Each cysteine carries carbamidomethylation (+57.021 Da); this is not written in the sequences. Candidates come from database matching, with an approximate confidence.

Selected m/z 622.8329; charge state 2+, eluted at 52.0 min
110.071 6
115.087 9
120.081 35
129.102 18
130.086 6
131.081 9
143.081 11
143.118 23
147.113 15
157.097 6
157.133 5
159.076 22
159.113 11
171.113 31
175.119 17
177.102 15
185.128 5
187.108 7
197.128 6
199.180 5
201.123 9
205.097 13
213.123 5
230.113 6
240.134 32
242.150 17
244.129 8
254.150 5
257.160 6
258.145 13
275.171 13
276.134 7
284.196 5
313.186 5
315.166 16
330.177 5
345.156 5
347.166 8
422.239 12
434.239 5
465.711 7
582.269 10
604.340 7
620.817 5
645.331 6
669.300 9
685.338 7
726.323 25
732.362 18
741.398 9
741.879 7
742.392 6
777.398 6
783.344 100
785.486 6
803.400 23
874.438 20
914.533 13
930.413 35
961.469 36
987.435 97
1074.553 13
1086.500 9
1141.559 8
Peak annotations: 175.12 = y1 +R, 347.17 = y3 +GD, 645.33 = y6 +NAI, 732.36 = y7 +S, 803.40 = y8 +A, 874.44 = y9 +A, 961.47 = y10 +S, 1074.55 = y11 +L, 171.11 = b2 +AV, 284.20 = b3 +L, 143.12 = a2, 230.11 = SAA internal, 242.15 = AIG internal
Ranking:
#1 AVLSAASNAIGDR [99%]
Theoretical neutral mass: 1243.6521 Da | Backbone bonds with an ion: 8 of 12 | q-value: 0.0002 | Species: Phaffia rhodozyma | Measured neutral mass: 1243.651 Da
Apparently also in the isolation window: ASVGFGGSCFQK, charge 2, m/z 622.79; its peaks: 147.11 = y1, 159.08 = b2, 258.15 = b3, 275.17 = y2, 315.17 = b4, 422.24 = y3, 582.27 = y4, 669.30 = y5, 726.32 = y6, 783.34 = y7, 930.41 = y8, 987.44 = y9, 1086.50 = y10

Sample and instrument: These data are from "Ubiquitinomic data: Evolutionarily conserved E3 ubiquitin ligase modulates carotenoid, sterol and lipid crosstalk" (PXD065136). The specimen is from Phaffia rhodozyma. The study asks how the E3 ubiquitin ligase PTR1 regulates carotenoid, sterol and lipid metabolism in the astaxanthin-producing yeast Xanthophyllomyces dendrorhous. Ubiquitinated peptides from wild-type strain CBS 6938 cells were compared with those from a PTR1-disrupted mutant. Sample details: strain: CBS 6938; genotype: wild type; material: cells; time: 12 h culture; extract: K-ε-GG ubiquitin remnant peptide enrichment. Cleaved with trypsin. Instrument used: Q Exactive HF-X. Fragmentation used: HCD.